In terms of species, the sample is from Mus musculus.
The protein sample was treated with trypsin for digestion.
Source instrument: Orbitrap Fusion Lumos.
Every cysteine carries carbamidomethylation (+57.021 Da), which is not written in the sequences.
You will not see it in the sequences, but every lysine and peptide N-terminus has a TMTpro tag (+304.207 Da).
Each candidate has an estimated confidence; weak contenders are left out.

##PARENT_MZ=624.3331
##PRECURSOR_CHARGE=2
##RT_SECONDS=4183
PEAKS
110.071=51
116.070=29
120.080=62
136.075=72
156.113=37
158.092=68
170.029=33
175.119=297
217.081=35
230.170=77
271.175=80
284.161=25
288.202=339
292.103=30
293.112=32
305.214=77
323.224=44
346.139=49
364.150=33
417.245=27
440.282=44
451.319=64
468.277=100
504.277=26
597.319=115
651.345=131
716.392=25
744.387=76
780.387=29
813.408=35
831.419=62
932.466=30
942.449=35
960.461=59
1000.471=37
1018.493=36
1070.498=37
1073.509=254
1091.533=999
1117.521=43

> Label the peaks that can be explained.
ion	m/z
y1 +R	175.119
y2 +I	288.202
y3 +E	417.245
y4 +S	504.277
y5 +F	651.345
y6 +E	780.387
b1 +Y	468.277
b2 +E	597.319
b3 +F	744.387
b4 +S	831.419
b5 +E	960.461
y1-NH3	158.092
y2-NH3	271.175
b4-H2O	813.408
b5-H2O	942.449
a1	440.282
a3	716.392
a5	932.466
internal SE	217.081
internal EFS-H2O	346.139
internal EFS	364.150
F immonium	120.080
Y immonium	136.075
tag ion	305.214

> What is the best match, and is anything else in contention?
YEFSEIR - very strong, 99%

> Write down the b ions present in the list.
b1, b2, b3, b4 and b5.

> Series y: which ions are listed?
y1, y2, y3, y4, y5 and y6.